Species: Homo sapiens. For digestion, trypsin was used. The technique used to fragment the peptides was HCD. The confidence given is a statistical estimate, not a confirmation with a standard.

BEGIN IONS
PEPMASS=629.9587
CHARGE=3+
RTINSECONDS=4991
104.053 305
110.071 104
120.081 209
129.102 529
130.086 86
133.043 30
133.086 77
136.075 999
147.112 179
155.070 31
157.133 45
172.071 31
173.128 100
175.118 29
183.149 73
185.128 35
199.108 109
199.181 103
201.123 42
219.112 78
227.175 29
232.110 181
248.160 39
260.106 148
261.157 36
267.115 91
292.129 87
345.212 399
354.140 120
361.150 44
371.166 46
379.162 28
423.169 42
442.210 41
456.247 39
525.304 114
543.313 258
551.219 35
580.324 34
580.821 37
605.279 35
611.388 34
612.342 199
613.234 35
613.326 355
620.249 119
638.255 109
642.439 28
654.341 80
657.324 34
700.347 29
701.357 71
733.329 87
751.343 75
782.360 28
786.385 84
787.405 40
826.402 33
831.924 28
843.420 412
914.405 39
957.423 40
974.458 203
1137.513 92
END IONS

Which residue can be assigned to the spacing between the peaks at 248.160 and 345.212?
The difference is 97.052, which corresponds to proline (P), residue mass 97.053.

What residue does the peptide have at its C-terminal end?
K, that is, lysine.

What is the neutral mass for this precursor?
Multiplying (m/z − 1.00728) by 3 gives a neutral mass of 1886.854 Da.

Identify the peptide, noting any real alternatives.
C[Carbamidomethyl]VYQSLYMGNEPTPTK - firm, 99%

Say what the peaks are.
y(1) at 147.112, y(2) at 248.160, y(3) at 345.212, y(5) at 543.313, y(8) at 843.420, y(9) at 974.458, y(10) at 1137.513, b(2) at 260.106, b(3) at 423.169, b(5) at 638.255, b(6) at 751.343, b(7) at 914.405, y(1)-H2O at 129.102, y(1)-NH3 at 130.086, y(5)-H2O at 525.304, y(6)-H2O at 654.341, y(8)-NH3 at 826.402, y(9)-NH3 at 957.423, b(5)-H2O at 620.249, b(6)-H2O at 733.329, a(1) at 133.043, a(2) at 232.110, int GN at 172.071, int SL-CO at 173.128, int PT at 199.108, int SL at 201.123, int YQ at 292.129, int YQS-H2O at 361.150, int YQS at 379.162, Imm-M at 104.053, Imm-Y at 136.075

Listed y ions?
y1, y2, y3, y5, y8, y9 and y10.

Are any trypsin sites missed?
None.

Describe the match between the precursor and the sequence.
The calculated m/z comes out at 629.9587, for an error of 0.0 ppm.